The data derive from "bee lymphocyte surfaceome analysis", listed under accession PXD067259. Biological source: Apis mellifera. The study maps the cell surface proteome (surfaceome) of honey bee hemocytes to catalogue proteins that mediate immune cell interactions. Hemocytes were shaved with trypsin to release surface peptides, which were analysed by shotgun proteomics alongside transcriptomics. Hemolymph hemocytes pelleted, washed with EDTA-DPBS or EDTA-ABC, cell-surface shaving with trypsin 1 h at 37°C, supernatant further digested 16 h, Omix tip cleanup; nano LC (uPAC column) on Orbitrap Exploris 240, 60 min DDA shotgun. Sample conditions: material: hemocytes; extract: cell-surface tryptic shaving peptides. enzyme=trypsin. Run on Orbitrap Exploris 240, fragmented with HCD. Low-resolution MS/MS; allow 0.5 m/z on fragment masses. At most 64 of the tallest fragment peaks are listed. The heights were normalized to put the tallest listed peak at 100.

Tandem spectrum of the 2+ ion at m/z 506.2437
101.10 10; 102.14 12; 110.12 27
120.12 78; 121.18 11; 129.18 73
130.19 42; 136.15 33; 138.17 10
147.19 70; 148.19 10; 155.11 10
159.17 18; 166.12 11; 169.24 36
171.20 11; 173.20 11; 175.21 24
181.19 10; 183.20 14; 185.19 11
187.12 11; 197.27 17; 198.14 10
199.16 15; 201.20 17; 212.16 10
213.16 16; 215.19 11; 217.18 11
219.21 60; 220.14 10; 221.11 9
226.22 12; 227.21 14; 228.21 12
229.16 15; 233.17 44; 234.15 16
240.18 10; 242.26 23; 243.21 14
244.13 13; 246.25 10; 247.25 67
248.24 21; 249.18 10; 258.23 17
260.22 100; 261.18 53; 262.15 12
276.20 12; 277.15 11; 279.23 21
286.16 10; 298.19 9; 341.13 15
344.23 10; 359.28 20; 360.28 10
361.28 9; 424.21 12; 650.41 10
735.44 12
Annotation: 147.19 (y1) | 260.22 (y2) | 424.21 (b3) | 129.18 (y1-H2O) | 242.26 (y2-H2O) | 102.14 (a1) | 233.17 (a2) | 136.15 (immonium Y)
Top candidate: EMYEQALK (likely, 65%); alternatively ADGYMDLVK (long shot, 20%)